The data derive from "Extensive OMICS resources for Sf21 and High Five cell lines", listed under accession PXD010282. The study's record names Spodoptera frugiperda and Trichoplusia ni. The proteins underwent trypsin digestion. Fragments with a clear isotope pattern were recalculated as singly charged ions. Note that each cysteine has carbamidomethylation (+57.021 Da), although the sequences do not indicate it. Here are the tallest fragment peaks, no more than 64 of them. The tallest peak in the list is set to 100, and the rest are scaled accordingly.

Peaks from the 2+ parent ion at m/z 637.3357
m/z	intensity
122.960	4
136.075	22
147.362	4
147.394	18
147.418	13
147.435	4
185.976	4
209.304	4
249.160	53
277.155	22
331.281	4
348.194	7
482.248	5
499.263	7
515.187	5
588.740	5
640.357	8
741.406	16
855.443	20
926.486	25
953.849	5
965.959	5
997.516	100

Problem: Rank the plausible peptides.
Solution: YIAANTTQVHR - 99%

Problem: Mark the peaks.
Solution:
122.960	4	unknown
136.075	22	imm Y
147.362	4	unknown
147.394	18	unknown
147.418	13	unknown
147.435	4	unknown
185.976	4	unknown
209.304	4	unknown
249.160	53	a(2)
277.155	22	b(2)
331.281	4	unknown
348.194	7	b(3)
482.248	5	unknown
499.263	7	y(9)++
515.187	5	unknown
588.740	5	unknown
640.357	8	y(5)
741.406	16	y(6)
855.443	20	y(7)
926.486	25	y(8)
953.849	5	unknown
965.959	5	unknown
997.516	100	y(9)

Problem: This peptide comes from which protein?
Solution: Unconventional myosin ID (LOC118269231, A0A9R0D4S8, Spodoptera frugiperda), residues 116 to 126; number of other genes with the same peptide: 3.